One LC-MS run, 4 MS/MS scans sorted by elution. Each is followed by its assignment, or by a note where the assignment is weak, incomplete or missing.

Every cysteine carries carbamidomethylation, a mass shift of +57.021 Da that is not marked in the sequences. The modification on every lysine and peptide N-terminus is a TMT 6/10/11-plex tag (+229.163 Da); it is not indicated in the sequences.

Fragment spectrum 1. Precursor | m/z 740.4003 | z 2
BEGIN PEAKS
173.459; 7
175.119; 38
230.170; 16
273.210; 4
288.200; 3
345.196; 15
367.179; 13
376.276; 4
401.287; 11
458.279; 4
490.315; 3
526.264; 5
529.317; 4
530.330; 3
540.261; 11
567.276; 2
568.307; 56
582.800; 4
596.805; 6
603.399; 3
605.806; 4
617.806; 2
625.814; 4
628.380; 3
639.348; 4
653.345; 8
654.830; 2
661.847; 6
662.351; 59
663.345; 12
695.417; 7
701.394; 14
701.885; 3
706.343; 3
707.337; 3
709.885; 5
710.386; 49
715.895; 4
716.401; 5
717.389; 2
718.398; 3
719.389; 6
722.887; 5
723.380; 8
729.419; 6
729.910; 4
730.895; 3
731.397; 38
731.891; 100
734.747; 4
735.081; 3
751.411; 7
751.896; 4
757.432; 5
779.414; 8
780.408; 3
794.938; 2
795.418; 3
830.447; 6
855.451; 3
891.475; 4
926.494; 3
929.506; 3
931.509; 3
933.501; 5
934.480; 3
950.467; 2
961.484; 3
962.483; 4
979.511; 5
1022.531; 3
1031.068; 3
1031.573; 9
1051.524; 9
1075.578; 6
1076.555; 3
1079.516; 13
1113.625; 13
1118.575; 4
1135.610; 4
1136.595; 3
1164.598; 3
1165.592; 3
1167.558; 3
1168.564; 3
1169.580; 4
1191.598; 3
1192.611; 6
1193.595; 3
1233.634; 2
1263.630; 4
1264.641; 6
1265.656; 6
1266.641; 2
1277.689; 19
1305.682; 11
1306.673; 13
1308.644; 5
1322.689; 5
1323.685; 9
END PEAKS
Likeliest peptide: DLAVEGNEIIR with a sodium ion in place of a proton (+21.982 Da) (unlocalised), 0.90
From protein: Ribulose bisphosphate carboxylase large chain (rbcL, O03042)
Identified fragments: y1 (175.119), whole tag (230.170), y2 (288.200), b1 (345.196), y3 (401.287), b2 (458.279), b3 (529.317), y4 (530.330), y10^2 (568.307), b4 (628.380), y6 (701.394), parent-H2O^2 (731.397), parent-NH3^2 (731.891), a5 (751.411), b5 (779.414), b7 (950.467), y9 (1022.531), a8 (1051.524), b8 (1079.516), y10-NH3 (1118.575), y10 (1135.610), a9 (1164.598), a9 isotope (1165.592), b9 (1192.611), a10 (1277.689), b10 (1305.682)

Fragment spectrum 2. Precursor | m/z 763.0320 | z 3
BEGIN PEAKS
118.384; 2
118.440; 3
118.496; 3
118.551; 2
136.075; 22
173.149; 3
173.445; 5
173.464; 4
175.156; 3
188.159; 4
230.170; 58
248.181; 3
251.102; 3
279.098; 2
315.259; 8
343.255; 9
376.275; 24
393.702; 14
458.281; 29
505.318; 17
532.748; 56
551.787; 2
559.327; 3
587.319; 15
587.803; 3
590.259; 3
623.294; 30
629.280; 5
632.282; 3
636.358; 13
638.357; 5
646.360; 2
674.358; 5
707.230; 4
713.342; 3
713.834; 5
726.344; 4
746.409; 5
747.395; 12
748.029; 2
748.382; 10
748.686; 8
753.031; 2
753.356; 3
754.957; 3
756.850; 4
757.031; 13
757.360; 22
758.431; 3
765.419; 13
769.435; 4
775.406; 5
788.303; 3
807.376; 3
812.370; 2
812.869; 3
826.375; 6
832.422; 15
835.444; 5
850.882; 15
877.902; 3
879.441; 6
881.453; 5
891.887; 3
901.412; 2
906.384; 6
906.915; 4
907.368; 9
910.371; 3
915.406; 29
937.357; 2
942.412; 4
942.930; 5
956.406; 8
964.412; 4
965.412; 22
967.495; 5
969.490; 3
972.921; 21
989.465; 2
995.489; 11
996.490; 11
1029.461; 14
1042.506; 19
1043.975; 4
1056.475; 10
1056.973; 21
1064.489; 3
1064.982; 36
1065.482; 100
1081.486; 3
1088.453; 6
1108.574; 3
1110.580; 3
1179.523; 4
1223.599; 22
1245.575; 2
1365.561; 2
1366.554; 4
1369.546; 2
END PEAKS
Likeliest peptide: unassigned

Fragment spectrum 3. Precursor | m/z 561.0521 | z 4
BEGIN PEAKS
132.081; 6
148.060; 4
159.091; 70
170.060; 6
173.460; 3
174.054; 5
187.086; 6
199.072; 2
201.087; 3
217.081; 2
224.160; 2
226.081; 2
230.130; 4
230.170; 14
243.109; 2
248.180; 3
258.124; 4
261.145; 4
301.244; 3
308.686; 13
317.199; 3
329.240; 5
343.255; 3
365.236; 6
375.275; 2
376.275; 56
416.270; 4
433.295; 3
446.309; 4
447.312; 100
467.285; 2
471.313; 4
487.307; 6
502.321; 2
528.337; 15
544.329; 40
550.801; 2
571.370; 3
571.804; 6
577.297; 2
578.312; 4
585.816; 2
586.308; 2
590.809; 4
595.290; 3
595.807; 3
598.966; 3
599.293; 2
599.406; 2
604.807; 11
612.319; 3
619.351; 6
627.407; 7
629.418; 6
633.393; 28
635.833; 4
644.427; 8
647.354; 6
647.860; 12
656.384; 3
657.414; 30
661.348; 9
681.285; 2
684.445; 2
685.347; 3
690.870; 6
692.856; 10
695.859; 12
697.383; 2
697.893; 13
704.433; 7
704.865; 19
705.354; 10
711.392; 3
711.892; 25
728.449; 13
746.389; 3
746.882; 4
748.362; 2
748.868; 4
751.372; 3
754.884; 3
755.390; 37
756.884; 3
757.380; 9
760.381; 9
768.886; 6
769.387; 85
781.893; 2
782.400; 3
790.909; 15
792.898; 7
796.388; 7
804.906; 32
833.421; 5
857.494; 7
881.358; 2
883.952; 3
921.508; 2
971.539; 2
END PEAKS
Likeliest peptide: VSAGLAENQSLSEAWAK, carrying a sodium ion in place of a proton (+21.982 Da) at an undetermined site, 0.90
From protein: Photosystem II CP47 reaction center protein (psbB, P56777)
Identified fragments: W immonium (159.091), internal-AE (201.087), y2^2 (224.160), internal-AW-CO (230.130), whole tag (230.170), internal-NQ (243.109), internal-AW (258.124), a1 (301.244), y3-NH3^2 (308.686), y3^2 (317.199), b1 (329.240), y1 (376.275), b2 (416.270), y2 (447.312), b3 (487.307), b4 (544.329), y8^2 (571.804), a5 (629.418), y3 (633.393), y9^2 (635.833), b5 (657.414), y10^2 (692.856), y4 (704.433), b6 (728.449), y11-NH3^2 (748.868), y11^2 (757.380), y12^2 (792.898), b7 (857.494), b8 (971.539)

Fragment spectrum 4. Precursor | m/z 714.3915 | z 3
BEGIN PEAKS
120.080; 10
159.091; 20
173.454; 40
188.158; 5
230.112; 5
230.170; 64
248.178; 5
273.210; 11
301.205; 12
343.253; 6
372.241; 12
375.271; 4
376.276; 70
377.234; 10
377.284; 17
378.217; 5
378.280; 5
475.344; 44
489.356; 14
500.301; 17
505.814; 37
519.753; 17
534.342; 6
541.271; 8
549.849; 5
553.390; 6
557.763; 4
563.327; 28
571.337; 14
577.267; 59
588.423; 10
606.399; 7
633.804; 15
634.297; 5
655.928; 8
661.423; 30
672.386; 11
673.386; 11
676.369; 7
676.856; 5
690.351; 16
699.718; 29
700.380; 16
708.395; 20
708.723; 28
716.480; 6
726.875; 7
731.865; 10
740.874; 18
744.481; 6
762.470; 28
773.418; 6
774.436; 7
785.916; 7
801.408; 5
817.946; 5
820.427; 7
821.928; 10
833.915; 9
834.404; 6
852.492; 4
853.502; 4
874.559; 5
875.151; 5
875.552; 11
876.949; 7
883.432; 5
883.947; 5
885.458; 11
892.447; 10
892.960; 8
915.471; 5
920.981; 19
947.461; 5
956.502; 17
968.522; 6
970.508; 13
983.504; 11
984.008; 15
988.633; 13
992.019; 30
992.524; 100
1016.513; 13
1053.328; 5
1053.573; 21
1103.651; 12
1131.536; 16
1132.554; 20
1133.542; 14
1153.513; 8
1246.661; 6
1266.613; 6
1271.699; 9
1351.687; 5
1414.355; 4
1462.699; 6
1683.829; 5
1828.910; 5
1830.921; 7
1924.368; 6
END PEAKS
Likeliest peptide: AAQATTQDDLLTWVK with a sodium ion in place of a proton (+21.982 Da); the site is not settled, 0.90
Identified fragments: W immonium (159.091), whole tag (230.170), a1 (273.210), b1 (301.205), b2 (372.241), y1 (376.276), y2 (475.344), b3 (500.301), y7^2 (563.327), b4 (571.337), y3 (661.423), b5 (672.386), parent-H2O^3 (708.395), parent-NH3^3 (708.723), y10-NH3^2 (726.875), y4 (762.470), y11^2 (785.916), y5 (875.552), y13-NH3^2 (876.949), y13^2 (885.458), y14^2 (920.981), y6 (988.633), b8 (1016.513), b9 (1153.513), b10 (1266.613), y9-NH3 (1351.687)

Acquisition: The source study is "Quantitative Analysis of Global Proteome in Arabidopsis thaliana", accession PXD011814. Taxon: Arabidopsis thaliana. Sample conditions: material: seedling. Protease for the digest: trypsin. Instrument: Q Exactive, HCD.